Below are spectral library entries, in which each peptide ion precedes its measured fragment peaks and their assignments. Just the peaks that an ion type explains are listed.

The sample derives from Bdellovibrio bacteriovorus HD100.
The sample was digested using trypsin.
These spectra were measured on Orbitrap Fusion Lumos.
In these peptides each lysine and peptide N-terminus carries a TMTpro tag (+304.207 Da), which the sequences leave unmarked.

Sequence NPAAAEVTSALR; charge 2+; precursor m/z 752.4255
240.134 2 internal PAA
271.175 3 y2-NH3
305.214 8 tag ion
342.211 2 y3-NH3
359.240 3 y3
391.262 13 a1
419.257 71 b1
440.213 5 internal PAAAE
446.271 4 y4
516.307 3 b2
539.282 3 internal PAAAEV
547.320 5 y5
587.346 9 b3
646.387 20 y6
658.382 12 b4
729.422 10 b5
743.421 8 parent-H2O²⁺
743.911 17 parent-NH3²⁺
775.435 6 y7
846.466 11 y8
858.464 16 b6
917.504 13 y9
957.533 5 b7
988.538 9 y10
1058.574 2 b8
1067.583 5 y11-H2O
1068.572 6 y11-NH3
1085.593 100 y11
1198.632 3 b10-H2O
1216.654 2 b10
Certainty: high

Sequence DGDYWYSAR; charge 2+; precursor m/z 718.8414
229.129 5 y2-NH3
246.155 5 y2
251.102 2 internal YS
305.213 4 tag ion
316.161 9 y3-NH3
322.155 4 internal YW-CO
333.187 4 y3
350.149 5 internal YW
420.241 12 b1
479.223 4 y4-NH3
496.248 7 y4
592.289 35 b3
665.303 2 y5-NH3
682.328 6 y5
709.831 4 parent-H2O²⁺
727.357 6 a4
755.351 30 b4
845.392 100 y6
913.436 7 a5
941.428 23 b5
943.389 4 y7-NH3
1017.440 68 y8
1104.489 7 b6
1191.519 6 b7
Certainty: high

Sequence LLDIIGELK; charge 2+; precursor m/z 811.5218
300.153 4 internal IGE
305.213 19 tag ion
390.304 12 a1
418.298 50 b1
451.320 41 y1
531.383 19 b2
564.402 35 y2
646.408 100 b3
693.445 13 y3
731.501 7 a4
732.453 4 y4-H2O
750.467 64 y4
759.492 53 b4
802.518 7 parent-H2O²⁺
863.551 32 y5
872.577 47 b5
929.601 9 b6
976.633 32 y6
1030.641 7 a7
1058.638 34 b7
1091.660 14 y7
1171.723 15 b8
1204.740 22 y8
Certainty: high

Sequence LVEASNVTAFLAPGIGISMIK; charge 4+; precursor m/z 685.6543
120.081 8 immonium F
155.081 9 internal PG
219.079 4 internal SM
219.112 3 internal AF
233.165 4 internal FL-CO
261.160 4 internal FL
268.165 9 internal PGI
325.187 20 internal PGIG
332.197 8 internal AFL
418.298 14 b1
438.271 10 internal PGIGI
451.319 100 y1
517.366 22 b2
564.404 63 y2
610.373 28 y9²⁺
645.891 5 y10²⁺
646.409 48 b3
695.444 22 y3
717.447 37 b4
764.467 3 y4-H2O
782.476 45 y4
786.466 18 b5-H2O
804.478 24 b5
890.532 3 a6
895.559 5 y5
900.511 9 b6-H2O
918.520 42 b6
952.582 18 y6
1017.591 9 b7
1118.636 3 b8
1122.688 4 y8
1171.658 3 b9-H2O
1189.669 5 b9
1219.741 11 y9
1336.746 4 b10
1449.830 3 b11
1450.832 3 b11 iso1
1520.873 4 b12
Certainty: high

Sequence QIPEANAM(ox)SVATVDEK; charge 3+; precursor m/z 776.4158
305.214 21 tag ion
412.184 15 internal PEAN
433.272 34 b1
451.319 96 y1
518.362 14 a2
546.356 100 b2
562.350 13 y2-H2O
580.363 53 y2
695.387 75 y3
772.452 29 b4
794.458 28 y4
843.487 32 b5
895.505 23 y5
957.536 42 b6
966.544 35 y6
1028.570 31 b7
Certainty: high

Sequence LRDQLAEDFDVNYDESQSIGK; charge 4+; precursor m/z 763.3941
136.076 10 immonium Y
216.098 4 internal SQ
278.113 3 internal NY
279.097 4 internal YD
305.214 4 tag ion
393.140 5 internal NYD
418.299 6 b1
451.320 24 y1
501.306 8 b6²⁺
508.341 72 y2
565.830 5 b7²⁺
621.425 19 y3
623.340 34 b8²⁺
696.874 11 b9²⁺
708.456 20 y4
745.386 6 b10-H2O²⁺
754.388 100 b10²⁺
803.922 43 b11²⁺
852.438 4 b12-NH3²⁺
860.944 53 b12²⁺
942.476 7 b13²⁺
991.474 4 b14-NH3²⁺
999.986 21 b14²⁺
1001.602 3 b6
1056.004 3 b15-NH3²⁺
1064.504 10 b15²⁺
1099.014 3 b16-H2O²⁺
1108.032 5 b16²⁺
1206.570 3 b18-H2O²⁺
1507.775 4 b10
Certainty: high